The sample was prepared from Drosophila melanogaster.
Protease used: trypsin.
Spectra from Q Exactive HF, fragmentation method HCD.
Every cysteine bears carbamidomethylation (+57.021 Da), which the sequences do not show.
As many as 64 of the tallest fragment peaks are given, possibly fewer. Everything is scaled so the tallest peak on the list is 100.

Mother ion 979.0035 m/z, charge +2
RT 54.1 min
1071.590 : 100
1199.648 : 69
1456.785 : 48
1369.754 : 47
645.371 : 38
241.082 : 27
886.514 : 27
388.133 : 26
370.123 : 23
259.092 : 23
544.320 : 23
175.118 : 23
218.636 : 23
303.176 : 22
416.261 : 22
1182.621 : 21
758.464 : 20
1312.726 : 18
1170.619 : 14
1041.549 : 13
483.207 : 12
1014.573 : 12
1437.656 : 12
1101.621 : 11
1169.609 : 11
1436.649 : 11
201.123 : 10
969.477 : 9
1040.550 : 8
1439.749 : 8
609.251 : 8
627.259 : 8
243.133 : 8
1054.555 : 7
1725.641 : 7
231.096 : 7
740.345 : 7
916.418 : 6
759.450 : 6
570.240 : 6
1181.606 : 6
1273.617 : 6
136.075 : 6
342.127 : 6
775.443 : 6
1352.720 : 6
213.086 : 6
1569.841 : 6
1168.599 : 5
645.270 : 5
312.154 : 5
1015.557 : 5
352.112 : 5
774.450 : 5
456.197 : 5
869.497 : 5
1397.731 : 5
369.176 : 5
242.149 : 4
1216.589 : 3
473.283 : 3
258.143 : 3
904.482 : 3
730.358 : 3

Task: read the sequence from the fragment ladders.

Precursor m/z 979.0035, charge 2+, neutral mass 1955.992 Da.

With water plus a proton (19.018) as the starting point, the y ladder from the C-terminus reads:
y1 175.118: +156.100 = R
y2 303.176: +128.058 = Q
y3 416.261: +113.085 = L/I
y4 544.320: +128.059 = Q
y5 645.371: +101.051 = T
y7 886.514: +241.143 = a gap consistent with L/I + Q
y8 1014.573: +128.059 = Q
y9 1071.590: +57.017 = G
y10 1199.648: +128.058 = Q
y11 1312.726: +113.078 = L/I
y12 1369.754: +57.028 = G
y13 1456.785: +87.031 = S
Taking the last y ion from MH+ leaves 500.21 = an open gap

The b ladder begins at 1.007 (a proton) and is read from the N-terminus:
b2 259.092: +258.085 = maybe E + E
b3 388.133: +129.041 = E
b? 645.270: +257.137 = a gap consistent with E + K, or R + T

Joining the ladders at b 388.133 and y 1456.785: 113.09 = L/I

These steps get as far as <gap 258.085>ELSGLQGQ<gap 241.143>TQLQR, leaving the gaps open. I and L are not distinguished.

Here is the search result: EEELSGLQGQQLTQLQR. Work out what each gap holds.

EE weighs 258.085, for the gap of 258.085.
QL weighs 241.143, for the gap of 241.143.
Calculated mass 1955.991 Da; observed 1955.992 Da.

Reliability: very strong, 99%
Interpreted peaks: 1071.59: y9, 1199.65: y10, 1456.79: y13, 1369.75: y12, 645.37: y5, 241.08: b2-H2O, 886.51: y7, 388.13: b3, 370.12: b3-H2O, 259.09: b2, 544.32: y4, 175.12: y1, 303.18: y2, 416.26: y3, 1182.62: y10-NH3, 1312.73: y11, 483.21: b4-H2O, 1014.57: y8, 201.12: int(LS), 1439.75: y13-NH3, 627.26: b6-H2O, 243.13: int(EL), 1054.56: y9-NH3, 231.10: a2, 740.35: b7-H2O, 570.24: b5-H2O, 1352.72: y12-NH3, 645.27: b6, 242.15: int(LQ), 258.14: int(LSG)